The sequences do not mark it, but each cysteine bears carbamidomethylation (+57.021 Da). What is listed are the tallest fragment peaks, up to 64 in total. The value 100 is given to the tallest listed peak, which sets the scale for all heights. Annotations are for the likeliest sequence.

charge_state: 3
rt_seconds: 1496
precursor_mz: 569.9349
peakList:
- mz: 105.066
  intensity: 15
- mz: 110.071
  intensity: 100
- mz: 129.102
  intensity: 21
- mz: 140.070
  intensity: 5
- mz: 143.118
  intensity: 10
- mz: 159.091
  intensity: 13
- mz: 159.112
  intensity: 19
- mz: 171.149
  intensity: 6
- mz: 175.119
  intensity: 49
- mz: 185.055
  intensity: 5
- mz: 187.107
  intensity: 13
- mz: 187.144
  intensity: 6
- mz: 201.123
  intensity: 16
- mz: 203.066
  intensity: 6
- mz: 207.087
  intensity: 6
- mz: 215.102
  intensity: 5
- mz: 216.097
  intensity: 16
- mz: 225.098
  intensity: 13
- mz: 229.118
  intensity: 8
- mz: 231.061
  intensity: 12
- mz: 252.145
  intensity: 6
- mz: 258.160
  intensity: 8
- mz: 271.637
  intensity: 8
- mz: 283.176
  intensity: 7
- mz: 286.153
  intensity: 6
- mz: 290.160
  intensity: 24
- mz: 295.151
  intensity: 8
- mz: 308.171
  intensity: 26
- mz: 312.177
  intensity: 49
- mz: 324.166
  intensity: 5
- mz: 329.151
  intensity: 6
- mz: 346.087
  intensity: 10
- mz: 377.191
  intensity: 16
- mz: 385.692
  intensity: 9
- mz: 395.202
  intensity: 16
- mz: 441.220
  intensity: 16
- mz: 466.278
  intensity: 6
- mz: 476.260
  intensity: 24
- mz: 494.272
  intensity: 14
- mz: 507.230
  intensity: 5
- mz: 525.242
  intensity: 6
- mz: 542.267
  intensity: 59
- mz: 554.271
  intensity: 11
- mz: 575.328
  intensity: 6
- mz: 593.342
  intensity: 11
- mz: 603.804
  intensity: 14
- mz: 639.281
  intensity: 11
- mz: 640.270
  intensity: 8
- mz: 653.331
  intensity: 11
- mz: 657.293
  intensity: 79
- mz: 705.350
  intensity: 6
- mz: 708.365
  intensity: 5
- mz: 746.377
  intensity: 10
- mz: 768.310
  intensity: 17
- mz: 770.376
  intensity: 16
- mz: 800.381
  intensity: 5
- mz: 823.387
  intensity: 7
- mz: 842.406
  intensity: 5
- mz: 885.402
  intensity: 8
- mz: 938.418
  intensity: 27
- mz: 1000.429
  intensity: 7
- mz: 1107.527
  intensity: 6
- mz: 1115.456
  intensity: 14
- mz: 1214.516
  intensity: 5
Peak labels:
175.119  y1
312.177  y2
441.220  y3
542.267  y4
271.637  y4++
657.293  y5
329.151  y5++
770.376  y6
385.692  y6++
885.402  y7
1000.429  y8
1115.456  y9
1214.516  y10
308.171  b3
395.202  b4
494.272  b5
593.342  b6
708.365  b7
823.387  b8
938.418  b9
295.151  y2-NH3
525.242  y4-NH3
639.281  y5-H2O
640.270  y5-NH3
290.160  b3-H2O
377.191  b4-H2O
476.260  b5-H2O
575.328  b6-H2O
143.118  a2
466.278  a5
159.112  int. SV-CO
187.107  int. SV
201.123  int. DL-CO
203.066  int. DD-CO
207.087  int. HS-H2O
215.102  int. VD
225.098  int. HS
229.118  int. DL
231.061  int. DD
324.166  int. HSV
346.087  int. DDD
110.071  imm H
ID: GLHSVVDDDLDTEHR
Conf.: 99%
Elemental formula: C70H110N22O28; Calculated monoisotopic mass: 1706.7860 Da; Precursor mass error: -1.8 ppm; Bonds covered: 12 of 14; Protein match: Extracellular serine/threonine protein kinase FAM20C (FAM20C, Q8IXL6); Position in protein: 565-579; Protein's organism: Homo sapiens; Neutral mass: 1706.783 Da

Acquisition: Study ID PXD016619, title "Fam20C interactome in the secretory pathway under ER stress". Sample species: Homo sapiens. Experimental condition: strain: HepG2; material: cells; genotype: FLAG-tagged Fam20C overexpression; extract: anti-FLAG immunoprecipitation, in-gel digest. Protein digestion was performed with trypsin. Instrument: Q Exactive; fragmentation: HCD.